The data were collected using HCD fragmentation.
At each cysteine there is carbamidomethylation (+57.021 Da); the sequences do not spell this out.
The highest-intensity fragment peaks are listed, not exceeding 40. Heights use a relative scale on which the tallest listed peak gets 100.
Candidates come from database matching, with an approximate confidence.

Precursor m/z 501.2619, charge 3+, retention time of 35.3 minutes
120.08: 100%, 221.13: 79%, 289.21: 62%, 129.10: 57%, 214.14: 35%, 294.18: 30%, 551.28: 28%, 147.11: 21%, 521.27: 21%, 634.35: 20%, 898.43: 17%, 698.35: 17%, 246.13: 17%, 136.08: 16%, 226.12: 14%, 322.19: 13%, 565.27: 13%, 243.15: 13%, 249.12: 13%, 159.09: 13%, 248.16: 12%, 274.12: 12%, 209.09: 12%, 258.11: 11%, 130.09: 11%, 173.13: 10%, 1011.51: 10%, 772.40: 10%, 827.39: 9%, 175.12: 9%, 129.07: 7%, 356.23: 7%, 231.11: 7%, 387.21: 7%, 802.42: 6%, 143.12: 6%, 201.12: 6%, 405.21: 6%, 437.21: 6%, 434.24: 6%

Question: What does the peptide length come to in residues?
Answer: Residue count: 13.

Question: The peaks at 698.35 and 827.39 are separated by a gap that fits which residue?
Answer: The interval measures 129.04 and matches glutamate (E), residue mass 129.04.

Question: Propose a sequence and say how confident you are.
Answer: TFNKLAEFGAEFK
Assignment confidence: confident
Other candidates: -

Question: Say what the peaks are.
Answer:
y1: 147.11
y2: 294.18
y5: 551.28
y6: 698.35
y7: 827.39
y8: 898.43
y9: 1011.51
b2: 249.12
y1-H2O: 129.10
y1-NH3: 130.09
y3-H2O: 405.21
b2-H2O: 231.11
a2: 221.13
internal-GA: 129.07
internal-NK: 243.15
internal-GAE: 258.11
internal-NKL: 356.23
F immonium: 120.08

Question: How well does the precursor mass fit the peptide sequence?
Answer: The expected m/z is 501.2610, making the error +1.7 ppm.

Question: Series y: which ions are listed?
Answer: y1, y2, y5, y6, y7, y8 and y9.